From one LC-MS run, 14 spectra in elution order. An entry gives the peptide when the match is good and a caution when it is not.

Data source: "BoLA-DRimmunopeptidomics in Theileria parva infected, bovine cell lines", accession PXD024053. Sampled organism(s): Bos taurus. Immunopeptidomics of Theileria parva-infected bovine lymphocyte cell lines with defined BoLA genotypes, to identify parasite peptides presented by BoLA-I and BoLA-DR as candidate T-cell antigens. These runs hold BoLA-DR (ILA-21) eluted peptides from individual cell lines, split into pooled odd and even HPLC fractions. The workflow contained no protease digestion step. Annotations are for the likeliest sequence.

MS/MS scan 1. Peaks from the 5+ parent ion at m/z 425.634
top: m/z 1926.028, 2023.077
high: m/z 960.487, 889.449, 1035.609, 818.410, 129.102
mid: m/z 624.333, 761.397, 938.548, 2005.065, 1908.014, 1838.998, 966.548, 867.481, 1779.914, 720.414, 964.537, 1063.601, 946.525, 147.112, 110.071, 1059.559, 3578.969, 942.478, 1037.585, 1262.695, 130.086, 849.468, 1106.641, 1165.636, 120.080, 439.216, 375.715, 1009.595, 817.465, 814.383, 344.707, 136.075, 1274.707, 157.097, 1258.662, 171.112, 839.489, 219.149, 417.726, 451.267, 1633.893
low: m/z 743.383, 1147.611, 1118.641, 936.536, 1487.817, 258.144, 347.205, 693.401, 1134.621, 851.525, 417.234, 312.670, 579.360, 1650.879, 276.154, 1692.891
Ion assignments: y1 = 147.112, y2 = 276.154, y3 = 439.216, y5 = 624.333, y5²⁺ = 312.670, y6 = 761.397, y7 = 818.410, y8 = 889.449, y9 = 960.487, y10 = 1059.559, y16 = 1838.998, y17 = 1926.028, y18 = 2023.077, y1-H2O = 129.102, y1-NH3 = 130.086, y6-H2O = 743.383, y9-H2O = 942.478, y17-H2O = 1908.014, y18-H2O = 2005.065, a2 = 171.112, a3 = 258.144, imm H = 110.071, imm F = 120.080, imm Y = 136.075
Likeliest peptide: TPSGKRYKFVAAGHGKYEK
Certainty: 99%
Bond coverage: 12 of 18
Taxon: Bos taurus

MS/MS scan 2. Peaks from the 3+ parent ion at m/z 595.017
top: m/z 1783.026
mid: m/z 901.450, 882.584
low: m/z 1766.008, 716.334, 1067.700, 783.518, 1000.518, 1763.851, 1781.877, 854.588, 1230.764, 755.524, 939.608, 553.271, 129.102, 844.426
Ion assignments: y5 = 553.271, y6 = 716.334, y7 = 844.426, y8 = 901.450, y9 = 1000.518, b7 = 783.518, b8 = 882.584, b9 = 939.608, b10 = 1067.700, b11 = 1230.764, a7 = 755.524, a8 = 854.588, precursor = 1783.026
Likeliest peptide: RTKKVGIVGKYGTRYG
Certainty: 90%
Bond coverage: 5 of 15

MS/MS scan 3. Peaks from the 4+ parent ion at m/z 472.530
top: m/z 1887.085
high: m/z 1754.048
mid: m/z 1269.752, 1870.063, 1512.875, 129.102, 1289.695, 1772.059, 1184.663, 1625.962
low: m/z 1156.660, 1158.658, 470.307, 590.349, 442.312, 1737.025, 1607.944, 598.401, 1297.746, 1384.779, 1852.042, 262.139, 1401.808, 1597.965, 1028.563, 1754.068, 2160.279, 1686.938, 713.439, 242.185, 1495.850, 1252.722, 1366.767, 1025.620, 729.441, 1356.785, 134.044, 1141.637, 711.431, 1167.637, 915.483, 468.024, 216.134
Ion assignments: y1 = 134.044, y2 = 262.139, y5 = 590.349, y10 = 1158.658, y11 = 1289.695, b4 = 470.307, b5 = 598.401, b6 = 729.441, b10 = 1184.663, b11 = 1297.746, b12 = 1384.779, b13 = 1512.875, b14 = 1625.962, y10-NH3 = 1141.637, b6-H2O = 711.431, b10-NH3 = 1167.637, b12-H2O = 1366.767, b13-NH3 = 1495.850, b14-H2O = 1607.944, b15-NH3 = 1737.025, a4 = 442.312, a11 = 1269.752, a12 = 1356.785, a14 = 1597.965, precursor-H2O⁴⁺ = 468.024, precursor = 1887.085
Likeliest peptide: LRSLKMQRNGISKLKD
Certainty: 99%
Bond coverage: 9 of 15
Taxon: Bos taurus

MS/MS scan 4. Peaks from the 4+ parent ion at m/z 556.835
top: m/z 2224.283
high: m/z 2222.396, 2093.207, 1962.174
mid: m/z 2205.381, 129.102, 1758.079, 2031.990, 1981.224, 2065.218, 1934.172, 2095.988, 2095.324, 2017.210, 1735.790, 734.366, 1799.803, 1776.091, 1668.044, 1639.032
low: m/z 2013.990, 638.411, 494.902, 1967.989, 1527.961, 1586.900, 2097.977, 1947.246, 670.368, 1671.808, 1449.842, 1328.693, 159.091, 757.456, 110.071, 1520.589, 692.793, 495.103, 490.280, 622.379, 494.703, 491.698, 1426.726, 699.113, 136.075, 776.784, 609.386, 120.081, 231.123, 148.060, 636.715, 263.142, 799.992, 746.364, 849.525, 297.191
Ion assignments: y2 = 263.142, y12 = 1449.842, y13 = 1586.900, b6 = 638.411, b15 = 1639.032, b16 = 1776.091, b17 = 1962.174, b18 = 2093.207, b7-H2O = 757.456, b16-H2O = 1758.079, a17 = 1934.172, a18 = 2065.218, internal-APK = 297.191, imm H = 110.071, imm W = 159.091
Likeliest peptide: ARGPKKHLKRVAAPKHWML
Certainty: 90%
Bond coverage: 6 of 18

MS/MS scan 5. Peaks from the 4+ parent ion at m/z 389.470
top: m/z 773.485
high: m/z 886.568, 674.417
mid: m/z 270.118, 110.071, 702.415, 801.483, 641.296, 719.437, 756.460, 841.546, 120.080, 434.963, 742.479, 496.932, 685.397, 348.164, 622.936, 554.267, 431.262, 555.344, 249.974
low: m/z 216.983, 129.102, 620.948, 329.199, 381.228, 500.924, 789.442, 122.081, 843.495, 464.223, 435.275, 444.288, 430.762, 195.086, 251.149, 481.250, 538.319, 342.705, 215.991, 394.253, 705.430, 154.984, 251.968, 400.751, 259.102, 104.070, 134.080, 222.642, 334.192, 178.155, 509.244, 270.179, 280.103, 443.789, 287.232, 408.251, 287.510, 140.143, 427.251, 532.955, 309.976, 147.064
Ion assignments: y3 = 270.118, y6 = 554.267, y7 = 641.296, b3 = 427.251, b4 = 555.344, b5 = 702.415, b6 = 801.483, b4-NH3 = 538.319, b5-NH3 = 685.397, b5-H2O²⁺ = 342.705, a5 = 674.417, a6 = 773.485, internal-SGN = 259.102, imm H = 110.071, imm F = 120.080
Likeliest peptide: RRNKFVLSGNLHGG
Certainty: 99%
Bond coverage: 7 of 13
Taxon: Bos taurus

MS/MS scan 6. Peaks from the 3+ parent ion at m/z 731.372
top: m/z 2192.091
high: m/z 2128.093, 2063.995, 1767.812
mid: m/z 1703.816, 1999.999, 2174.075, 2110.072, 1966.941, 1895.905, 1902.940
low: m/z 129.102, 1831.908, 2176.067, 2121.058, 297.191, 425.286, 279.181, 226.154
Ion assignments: y15 = 1767.812, y16 = 1895.905, y17 = 1966.941, y18 = 2063.995, b2 = 226.154, b3 = 297.191, b4 = 425.286, y15-CH4SO = 1703.816, y16-CH4SO = 1831.908, y17-CH4SO = 1902.940, y18-CH4SO = 1999.999, b3-H2O = 279.181, precursor = 2192.091
Likeliest peptide: KPAKPMSQMRMATPM[Oxidation]LMRA
Certainty: 20%
Not ruled out: KPAKPMSQMRM[Oxidation]ATPMLMRA - 10%; KPAKPMSQMRMATPMLM[Oxidation]RA - 10%; KPAKPMSQM[Oxidation]RMATPMLMRA - 10%

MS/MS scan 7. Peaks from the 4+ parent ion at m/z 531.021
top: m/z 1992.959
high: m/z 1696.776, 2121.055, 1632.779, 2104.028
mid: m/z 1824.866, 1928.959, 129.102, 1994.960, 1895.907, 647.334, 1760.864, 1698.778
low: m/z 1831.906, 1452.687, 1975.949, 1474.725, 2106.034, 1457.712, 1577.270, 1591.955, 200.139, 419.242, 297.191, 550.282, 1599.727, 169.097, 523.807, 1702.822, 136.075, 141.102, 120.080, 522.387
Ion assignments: y3 = 419.242, y4 = 550.282, y5 = 647.334, y12 = 1452.687, y13 = 1599.727, y14 = 1696.776, y15 = 1824.866, y16 = 1895.907, y17 = 1992.959, b3 = 297.191, b13 = 1474.725, b15 = 1702.822, y14-CH4SO = 1632.779, y15-CH4SO = 1760.864, y16-CH4SO = 1831.906, y17-CH4SO = 1928.959, y17-NH3 = 1975.949, b13-NH3 = 1457.712, precursor = 2121.055, internal-PA-CO = 141.102, internal-PA = 169.097, internal-AK = 200.139
Likeliest peptide: KPAKPM[Oxidation]SQMRMATPMLMR
Certainty: 55%
Not ruled out: KPAKPMSQMRM[Oxidation]ATPMLMR - 25%; KPAKPMSQM[Oxidation]RMATPMLMR - 20%

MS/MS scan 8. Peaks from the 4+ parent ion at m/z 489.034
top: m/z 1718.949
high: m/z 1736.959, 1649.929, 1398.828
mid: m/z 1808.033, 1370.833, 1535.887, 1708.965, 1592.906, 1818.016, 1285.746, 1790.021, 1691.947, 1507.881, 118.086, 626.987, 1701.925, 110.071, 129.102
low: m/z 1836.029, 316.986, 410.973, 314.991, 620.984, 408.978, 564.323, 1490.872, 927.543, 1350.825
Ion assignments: y1 = 118.086, b11 = 1285.746, b12 = 1398.828, b13 = 1535.887, b14 = 1592.906, b15 = 1649.929, b16 = 1736.959, b17 = 1836.029, b16-H2O = 1718.949, b17-H2O = 1818.016, a12 = 1370.833, a16 = 1708.965, a17 = 1808.033, imm H = 110.071
Likeliest peptide: IRRNKFVLSGNLHGGSVV
Certainty: 90%
Bond coverage: 7 of 17
Taxon: Bos taurus

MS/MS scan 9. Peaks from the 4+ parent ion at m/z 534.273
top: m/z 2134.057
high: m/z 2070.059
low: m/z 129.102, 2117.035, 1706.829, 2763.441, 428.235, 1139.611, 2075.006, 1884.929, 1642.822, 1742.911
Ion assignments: y15 = 1706.829, b3 = 428.235, b10 = 1139.611, b16-NH3 = 1884.929, precursor = 2134.057
Likeliest peptide: RRDAIVAELDREM[Oxidation]SRSVD
Certainty: 60%

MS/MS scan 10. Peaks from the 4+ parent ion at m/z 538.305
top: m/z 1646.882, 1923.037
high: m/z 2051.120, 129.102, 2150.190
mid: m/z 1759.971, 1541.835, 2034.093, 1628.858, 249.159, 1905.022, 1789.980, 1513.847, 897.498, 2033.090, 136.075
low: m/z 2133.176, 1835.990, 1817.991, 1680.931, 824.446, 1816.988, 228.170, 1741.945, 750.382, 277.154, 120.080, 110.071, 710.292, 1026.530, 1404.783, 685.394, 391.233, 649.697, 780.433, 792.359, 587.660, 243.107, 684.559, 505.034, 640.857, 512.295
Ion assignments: y2 = 243.107, y7 = 897.498, y14 = 1646.882, y15 = 1759.971, y16 = 1923.037, y17 = 2051.120, b2 = 228.170, b3 = 391.233, y14-H2O = 1628.858, y15-H2O = 1741.945, y16-H2O = 1905.022, y17-NH3 = 2034.093, precursor = 2150.190, internal-YI-CO = 249.159, internal-YI = 277.154, imm H = 110.071, imm Y = 136.075
Likeliest peptide: VKYIPNRGPLDKWRALHS
Certainty: 90%
Bond coverage: 6 of 17

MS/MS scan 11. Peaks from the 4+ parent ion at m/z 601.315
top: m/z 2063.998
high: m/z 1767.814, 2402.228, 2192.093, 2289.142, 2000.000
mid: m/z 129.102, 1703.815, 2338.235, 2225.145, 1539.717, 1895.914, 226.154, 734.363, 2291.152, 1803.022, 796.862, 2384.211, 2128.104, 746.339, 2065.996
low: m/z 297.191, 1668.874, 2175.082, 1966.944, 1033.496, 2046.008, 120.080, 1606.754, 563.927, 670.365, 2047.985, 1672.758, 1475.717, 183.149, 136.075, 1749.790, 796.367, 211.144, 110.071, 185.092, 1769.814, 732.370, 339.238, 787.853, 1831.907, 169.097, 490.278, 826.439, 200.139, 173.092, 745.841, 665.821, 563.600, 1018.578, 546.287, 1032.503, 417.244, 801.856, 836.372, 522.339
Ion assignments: y4 = 490.278, y6 = 734.363, y13 = 1539.717, y15 = 1767.814, y16 = 1895.914, y17 = 1966.944, y18 = 2063.998, y18²⁺ = 1032.503, y19 = 2192.093, y20 = 2289.142, b2 = 211.144, b3 = 339.238, b15 = 1668.874, y6-CH4SO = 670.365, y13-CH4SO = 1475.717, y14-CH4SO = 1606.754, y15-CH4SO = 1703.815, y15-H2O = 1749.790, y16-CH4SO = 1831.907, y18-CH4SO = 2000.000, y19-CH4SO = 2128.104, y19-NH3 = 2175.082, y20-CH4SO = 2225.145, a2 = 183.149, precursor = 2402.228, internal-PA = 169.097, internal-AT = 173.092, internal-AK = 200.139, internal-PK = 226.154, internal-KPA = 297.191, internal-PKPAK = 522.339
Likeliest peptide: LPKPAKPMSQMRMATPM[Oxidation]LMRA
Certainty: 85%
Bond coverage: 9 of 20

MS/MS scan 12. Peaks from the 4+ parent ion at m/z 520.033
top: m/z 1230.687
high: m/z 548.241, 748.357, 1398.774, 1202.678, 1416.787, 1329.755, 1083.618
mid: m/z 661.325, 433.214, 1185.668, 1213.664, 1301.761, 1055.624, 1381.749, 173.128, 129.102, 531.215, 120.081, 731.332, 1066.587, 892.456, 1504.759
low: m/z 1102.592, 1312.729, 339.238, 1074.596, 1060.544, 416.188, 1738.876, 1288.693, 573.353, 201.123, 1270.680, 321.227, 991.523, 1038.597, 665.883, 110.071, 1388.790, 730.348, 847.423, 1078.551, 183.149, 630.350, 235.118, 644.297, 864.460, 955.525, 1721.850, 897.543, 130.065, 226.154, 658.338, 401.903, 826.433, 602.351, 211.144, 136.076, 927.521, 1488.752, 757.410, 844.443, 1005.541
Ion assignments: y4 = 433.214, y5 = 548.241, y6 = 661.325, y7 = 748.357, y8 = 847.423, y13 = 1504.759, y15 = 1738.876, b2 = 226.154, b3 = 339.238, b5 = 573.353, b8 = 897.543, b9 = 1083.618, b10 = 1230.687, b11 = 1329.755, b12 = 1416.787, y4-NH3 = 416.188, y5-NH3 = 531.215, y6-NH3 = 644.297, y7-H2O = 730.348, y7-NH3 = 731.332, y15-NH3 = 1721.850, b3-H2O = 321.227, b9-NH3 = 1066.587, b10-NH3 = 1213.664, b11-NH3 = 1312.729, b12-H2O = 1398.774, a9 = 1055.624, a11 = 1301.761, a12 = 1388.790, internal-SL-CO = 173.128, internal-PL-CO = 183.149, internal-SL = 201.123, internal-PL = 211.144, internal-PH = 235.118, internal-PRAWFV = 757.410, imm H = 110.071, imm F = 120.081
Likeliest peptide: KPLPHPRAWFVSLDGRSN
Certainty: 99%
Bond coverage: 10 of 17
Taxon: Bos taurus

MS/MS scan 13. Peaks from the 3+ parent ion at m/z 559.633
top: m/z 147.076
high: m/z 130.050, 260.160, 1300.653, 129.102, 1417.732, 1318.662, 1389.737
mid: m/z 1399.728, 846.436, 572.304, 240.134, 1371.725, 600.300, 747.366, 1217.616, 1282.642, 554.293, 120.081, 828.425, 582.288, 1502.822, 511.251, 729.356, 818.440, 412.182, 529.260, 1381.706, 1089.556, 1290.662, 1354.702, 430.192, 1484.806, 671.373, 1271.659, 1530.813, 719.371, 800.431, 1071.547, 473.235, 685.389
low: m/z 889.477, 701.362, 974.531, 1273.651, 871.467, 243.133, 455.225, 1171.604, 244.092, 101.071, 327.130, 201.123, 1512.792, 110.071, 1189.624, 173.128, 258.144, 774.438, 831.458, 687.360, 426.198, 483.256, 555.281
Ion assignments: y1 = 147.076, y2 = 260.160, y7 = 831.458, b2 = 258.144, b4 = 430.192, b5 = 529.260, b6 = 600.300, b7 = 747.366, b8 = 846.436, b9 = 974.531, b10 = 1089.556, b11 = 1217.616, b12 = 1318.662, b13 = 1417.732, b14 = 1530.813, y1-NH3 = 130.050, y2-NH3 = 243.133, b2-H2O = 240.134, b4-H2O = 412.182, b5-H2O = 511.251, b6-H2O = 582.288, b7-H2O = 729.356, b8-H2O = 828.425, b10-H2O = 1071.547, b12-H2O = 1300.653, b13-H2O = 1399.728, b14-H2O = 1512.792, a6 = 572.304, a7 = 719.371, a8 = 818.440, a11 = 1189.624, a12 = 1290.662, a13 = 1389.737, a14 = 1502.822, internal-TV-CO = 173.128, internal-TV = 201.123, internal-DQ = 244.092, internal-KDQT = 473.235, imm Q = 101.071, imm F = 120.081
Likeliest peptide: EKGDVAFVKDQTVIQ
Certainty: 99%
Bond coverage: 12 of 14
Taxon: Bos taurus

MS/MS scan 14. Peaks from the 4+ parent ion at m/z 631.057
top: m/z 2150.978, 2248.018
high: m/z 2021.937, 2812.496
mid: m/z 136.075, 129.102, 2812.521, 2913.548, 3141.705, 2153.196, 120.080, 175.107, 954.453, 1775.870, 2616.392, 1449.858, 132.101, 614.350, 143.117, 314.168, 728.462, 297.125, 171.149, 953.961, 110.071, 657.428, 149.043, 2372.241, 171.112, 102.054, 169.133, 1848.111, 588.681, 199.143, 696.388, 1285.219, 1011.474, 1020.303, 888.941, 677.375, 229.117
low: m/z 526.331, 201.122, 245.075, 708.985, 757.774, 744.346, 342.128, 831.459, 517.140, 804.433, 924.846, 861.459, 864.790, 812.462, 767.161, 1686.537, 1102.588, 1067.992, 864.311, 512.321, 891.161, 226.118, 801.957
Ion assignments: y2 = 175.107, b16 = 1775.870, b17²⁺ = 953.961, b18 = 2021.937, b18²⁺ = 1011.474, b19 = 2150.978, b20 = 2248.018, internal-DEP = 342.128, imm E = 102.054, imm H = 110.071, imm F = 120.080
Likeliest peptide: GPSSDKALTFMKDHFLMDEPVVG
Certainty: 90%
Bond coverage: 6 of 22
Taxon: Bos taurus